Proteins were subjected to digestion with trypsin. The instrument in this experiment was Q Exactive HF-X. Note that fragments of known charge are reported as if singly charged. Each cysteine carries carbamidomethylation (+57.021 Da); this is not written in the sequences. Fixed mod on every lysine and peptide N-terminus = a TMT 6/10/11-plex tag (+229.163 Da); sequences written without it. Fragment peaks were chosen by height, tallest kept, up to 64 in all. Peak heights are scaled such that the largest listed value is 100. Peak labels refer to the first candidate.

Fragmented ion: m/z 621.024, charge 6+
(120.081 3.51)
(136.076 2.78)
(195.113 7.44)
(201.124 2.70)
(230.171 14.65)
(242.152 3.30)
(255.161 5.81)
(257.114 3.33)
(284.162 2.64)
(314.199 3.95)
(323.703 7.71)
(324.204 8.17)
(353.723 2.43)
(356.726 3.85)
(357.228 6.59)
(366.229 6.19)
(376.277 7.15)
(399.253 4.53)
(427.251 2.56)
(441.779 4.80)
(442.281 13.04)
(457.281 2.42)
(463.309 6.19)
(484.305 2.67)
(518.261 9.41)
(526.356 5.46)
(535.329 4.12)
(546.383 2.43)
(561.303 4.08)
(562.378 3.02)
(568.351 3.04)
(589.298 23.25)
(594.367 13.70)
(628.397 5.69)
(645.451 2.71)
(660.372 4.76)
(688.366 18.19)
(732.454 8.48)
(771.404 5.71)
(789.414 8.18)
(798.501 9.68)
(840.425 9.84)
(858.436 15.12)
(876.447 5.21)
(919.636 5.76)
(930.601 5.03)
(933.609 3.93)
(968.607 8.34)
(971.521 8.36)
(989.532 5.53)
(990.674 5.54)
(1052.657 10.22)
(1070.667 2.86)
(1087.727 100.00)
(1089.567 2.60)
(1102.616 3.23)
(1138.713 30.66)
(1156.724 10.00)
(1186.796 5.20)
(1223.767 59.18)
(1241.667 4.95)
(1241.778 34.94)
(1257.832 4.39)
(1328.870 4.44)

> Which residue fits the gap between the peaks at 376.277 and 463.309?
The separation is 87.032, consistent with serine (S) at residue mass 87.032.

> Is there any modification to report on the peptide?
None to report.

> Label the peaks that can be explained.
376.277,y1 +K
463.309,y2 +S
562.378,y3 +V
919.636,y4 +K
990.674,y5 +A
1087.727,y6 +P
1186.796,y7 +V
1257.832,y8 +A
1328.870,y9 +A
518.261,b3 +AGC
589.298,b4 +A
688.366,b5 +V
789.414,b6 +T
876.447,b7 +S
989.532,b8 +L
1102.616,b9 +L
771.404,b6-18
858.436,b7-18
971.521,b8-18
561.303,a4
660.372,a5
201.124,int VT
242.152,int AAV
526.356,int PAK
230.171,intact tag

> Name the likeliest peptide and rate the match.
AGCAVTSLLASELTKDDAMAAVPAKVSK - 99%

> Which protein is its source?
Protein diaphanous homolog 1 (DIAPH1, O60610), residues 1225 to 1252.

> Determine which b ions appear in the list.
b3, b4, b5, b6, b7, b8 and b9.